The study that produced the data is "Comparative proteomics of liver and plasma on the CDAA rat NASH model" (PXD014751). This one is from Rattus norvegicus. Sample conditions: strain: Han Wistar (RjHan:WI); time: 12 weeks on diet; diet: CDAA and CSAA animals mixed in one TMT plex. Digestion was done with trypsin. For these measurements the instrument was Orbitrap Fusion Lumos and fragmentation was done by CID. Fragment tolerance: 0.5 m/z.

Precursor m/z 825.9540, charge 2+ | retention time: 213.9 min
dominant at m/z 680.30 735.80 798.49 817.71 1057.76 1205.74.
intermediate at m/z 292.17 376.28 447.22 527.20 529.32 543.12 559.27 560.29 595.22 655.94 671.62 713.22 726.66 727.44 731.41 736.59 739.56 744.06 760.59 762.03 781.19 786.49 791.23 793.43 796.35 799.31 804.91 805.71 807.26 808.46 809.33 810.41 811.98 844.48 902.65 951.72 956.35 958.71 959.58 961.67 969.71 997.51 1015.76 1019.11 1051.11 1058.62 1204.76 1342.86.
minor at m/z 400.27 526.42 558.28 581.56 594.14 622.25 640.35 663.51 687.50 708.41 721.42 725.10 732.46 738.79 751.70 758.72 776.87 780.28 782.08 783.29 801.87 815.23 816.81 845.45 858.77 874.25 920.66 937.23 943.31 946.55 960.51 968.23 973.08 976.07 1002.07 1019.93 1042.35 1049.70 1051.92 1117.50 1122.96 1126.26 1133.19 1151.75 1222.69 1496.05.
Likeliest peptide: (+229.16)-SISTIINVFHQY
Estimated probability: 98%
Chemical formula: C74[13C]4H120N17[15N]O21
Theoretical neutral mass: 1649.8980 Da
Error: -2.8 ppm
Species: Rattus norvegicus
Measured neutral mass: 1649.893 Da
Cleavage: one end was not made by the enzyme
Residues the ladder does not order: S1-I5
What each peak is:
  292.17 y2-H2O
  447.22 y3
  594.14 y4
  671.62 b10(2+)
  731.41 b5
  732.46 b5 iso1
  735.80 b11(2+)
  807.26 y6
  844.48 b6
  845.45 b6 iso1
  920.66 y7
  958.71 b7
  1057.76 b8
  1058.62 b8 iso1
  1117.50 y9-NH3
  1204.76 b9